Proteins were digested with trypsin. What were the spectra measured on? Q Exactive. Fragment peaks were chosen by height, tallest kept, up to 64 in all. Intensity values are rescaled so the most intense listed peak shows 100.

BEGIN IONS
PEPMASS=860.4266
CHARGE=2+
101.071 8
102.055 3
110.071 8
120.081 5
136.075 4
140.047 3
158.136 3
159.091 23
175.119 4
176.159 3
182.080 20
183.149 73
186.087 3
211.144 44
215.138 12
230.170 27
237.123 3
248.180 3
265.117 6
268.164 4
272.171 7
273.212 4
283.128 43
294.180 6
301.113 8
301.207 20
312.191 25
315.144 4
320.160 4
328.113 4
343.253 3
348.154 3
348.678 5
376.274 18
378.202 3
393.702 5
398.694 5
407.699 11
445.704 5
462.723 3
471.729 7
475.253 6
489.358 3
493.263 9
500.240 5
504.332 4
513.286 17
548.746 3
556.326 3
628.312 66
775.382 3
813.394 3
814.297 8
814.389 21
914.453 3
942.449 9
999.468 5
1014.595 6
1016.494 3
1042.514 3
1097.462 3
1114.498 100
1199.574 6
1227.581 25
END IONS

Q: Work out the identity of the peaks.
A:
101.071  immonium Q
136.075  immonium Y
159.091  immonium W
182.080  y1
183.149  int LP-CO
186.087  int QG
211.144  int LP
215.138  int IT
230.170  cleaved tag
265.117  y2-H2O
273.212  a1
283.128  y2
294.180  int PIT-H2O
301.113  int QGD
301.207  b1
312.191  int PIT
315.144  int WQ
328.113  int PDD
378.202  y3-H2O
475.253  y4-H2O
493.263  y4
513.286  b3
628.312  b4
814.389  b5
914.453  a6
942.449  b6
999.468  b7
1097.462  b8-NH3
1114.498  b8
1227.581  b9

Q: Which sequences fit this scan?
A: [+229.1629]-APDDWQGDLPITY
Assignment confidence: 99%